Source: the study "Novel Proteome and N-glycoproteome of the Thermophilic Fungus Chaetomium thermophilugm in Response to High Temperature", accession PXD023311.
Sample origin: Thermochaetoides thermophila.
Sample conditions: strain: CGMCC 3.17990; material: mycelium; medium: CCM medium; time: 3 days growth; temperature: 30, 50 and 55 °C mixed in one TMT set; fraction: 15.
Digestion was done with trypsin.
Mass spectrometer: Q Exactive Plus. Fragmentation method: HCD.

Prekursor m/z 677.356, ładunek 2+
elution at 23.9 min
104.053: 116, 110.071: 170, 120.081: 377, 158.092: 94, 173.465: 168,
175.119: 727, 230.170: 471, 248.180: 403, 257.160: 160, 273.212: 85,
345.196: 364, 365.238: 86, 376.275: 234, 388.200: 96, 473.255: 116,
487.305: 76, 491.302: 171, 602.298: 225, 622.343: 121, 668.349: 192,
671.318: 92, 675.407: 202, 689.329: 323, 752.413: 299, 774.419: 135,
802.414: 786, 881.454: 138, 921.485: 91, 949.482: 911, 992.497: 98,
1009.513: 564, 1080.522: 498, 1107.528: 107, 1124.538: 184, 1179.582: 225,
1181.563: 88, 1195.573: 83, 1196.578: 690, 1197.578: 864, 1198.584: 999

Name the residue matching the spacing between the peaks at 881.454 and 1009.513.
gap=128.059; residue=glutamine (Q); residue mass=128.059

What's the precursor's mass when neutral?
1352.697 Da. Working: subtract the proton mass 1.00728 from the m/z, then multiply by 2.

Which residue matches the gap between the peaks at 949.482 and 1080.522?
The spacing comes out at 131.040. That corresponds to methionine (M), residue mass 131.040.

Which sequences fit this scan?
1) [TMT6plex]-DQESLFMVR, 0.99

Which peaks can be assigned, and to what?
| m/z | ion |
|---|---|
| 949.482 | b6 |
| 802.414 | b5 |
| 175.119 | y1 |
| 1009.513 | y8 |
| 1080.522 | b7 |
| 230.170 | intact tag |
| 120.081 | imm F |
| 345.196 | b1 |
| 689.329 | b4 |
| 752.413 | y6 |
| 1179.582 | b8 |
| 602.298 | b3 |
| 668.349 | precursor-H2O^2+ |
| 257.160 | y2-NH3 |
| 881.454 | y7 |
| 774.419 | a5 |
| 473.255 | b2 |
| 104.053 | imm M |
| 388.200 | y3-NH3 |
| 158.092 | y1-NH3 |
| 671.318 | b4-H2O |
| 921.485 | a6 |

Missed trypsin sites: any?
No, none.

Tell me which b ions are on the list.
b1, b2, b3, b4, b5, b6, b7 and b8.

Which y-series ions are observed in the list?
y1, y6, y7 and y8.

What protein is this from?
26S proteasome regulatory subunit RPN1 (CTHT_0033320, G0S5K9, Chaetomium thermophilum), residues 747 to 755.